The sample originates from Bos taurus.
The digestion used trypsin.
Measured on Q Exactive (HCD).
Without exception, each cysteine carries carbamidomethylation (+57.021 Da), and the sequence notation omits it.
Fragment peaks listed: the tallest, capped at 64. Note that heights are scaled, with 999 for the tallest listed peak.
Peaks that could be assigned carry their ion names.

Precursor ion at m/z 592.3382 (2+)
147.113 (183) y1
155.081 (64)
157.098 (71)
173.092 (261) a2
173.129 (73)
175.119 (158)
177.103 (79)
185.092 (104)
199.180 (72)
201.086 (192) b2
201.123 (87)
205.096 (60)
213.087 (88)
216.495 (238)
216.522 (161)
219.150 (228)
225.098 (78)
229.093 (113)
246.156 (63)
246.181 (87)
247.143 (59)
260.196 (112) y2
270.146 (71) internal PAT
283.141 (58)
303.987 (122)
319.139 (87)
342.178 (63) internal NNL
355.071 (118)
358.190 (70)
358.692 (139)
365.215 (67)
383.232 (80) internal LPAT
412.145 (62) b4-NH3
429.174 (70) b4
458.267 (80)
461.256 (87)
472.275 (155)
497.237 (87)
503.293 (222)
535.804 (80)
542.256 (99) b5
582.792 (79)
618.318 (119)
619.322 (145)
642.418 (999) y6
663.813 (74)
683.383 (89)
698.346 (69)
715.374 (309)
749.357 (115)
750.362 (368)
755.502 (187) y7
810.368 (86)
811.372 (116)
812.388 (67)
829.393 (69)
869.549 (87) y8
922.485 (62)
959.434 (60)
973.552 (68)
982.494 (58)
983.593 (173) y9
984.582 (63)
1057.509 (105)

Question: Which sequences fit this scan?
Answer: AENNLPATILK
Probability correct: 99%
Close rivals: none close

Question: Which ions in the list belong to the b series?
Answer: b2, b4 and b5.

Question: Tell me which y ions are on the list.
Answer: y1, y2, y6, y7, y8 and y9.

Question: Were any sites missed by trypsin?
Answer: No site was missed.

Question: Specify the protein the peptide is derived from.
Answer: Vacuolar protein sorting 13 homolog A (VPS13A, F1MM35), residues 967 to 977.